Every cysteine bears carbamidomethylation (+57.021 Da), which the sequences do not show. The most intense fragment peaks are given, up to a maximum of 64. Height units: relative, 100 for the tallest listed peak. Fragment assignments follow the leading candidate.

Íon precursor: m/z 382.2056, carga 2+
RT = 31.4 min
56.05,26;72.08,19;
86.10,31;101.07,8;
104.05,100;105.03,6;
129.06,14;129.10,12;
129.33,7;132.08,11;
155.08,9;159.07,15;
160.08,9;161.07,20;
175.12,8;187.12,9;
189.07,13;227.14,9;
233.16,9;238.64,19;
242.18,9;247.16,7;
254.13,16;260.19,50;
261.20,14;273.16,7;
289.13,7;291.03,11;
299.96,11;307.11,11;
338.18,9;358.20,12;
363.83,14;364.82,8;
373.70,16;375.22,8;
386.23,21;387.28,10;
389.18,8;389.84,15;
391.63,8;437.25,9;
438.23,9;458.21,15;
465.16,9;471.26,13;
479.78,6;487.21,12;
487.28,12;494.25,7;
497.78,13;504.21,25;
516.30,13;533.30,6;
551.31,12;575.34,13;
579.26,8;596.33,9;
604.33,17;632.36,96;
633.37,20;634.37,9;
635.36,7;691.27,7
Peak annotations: 260.19 (y2 +IK); 375.22 (y3 +D); 575.34 (y5 +SL); 632.36 (y6 +G); 189.07 (b2 +MG); 389.18 (b4 +SL); 504.21 (b5 +D); 129.10 (y1-H2O); 86.10 (L/I immonium); 104.05 (M immonium)
Call: MGSLDIK
Confidence: medium, 80%
Other possibilities: none
Observed mass: 762.397 Da

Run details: Sample organism: Morus alba. The sample: material: suspension culture cells; extract: total protein, phenol extraction, tryptic digest; time: 72 h. Protease used: trypsin. Mass spectrometer: 6550 iFunnel Q-TOF LC/MS. Fragmentation method: CID.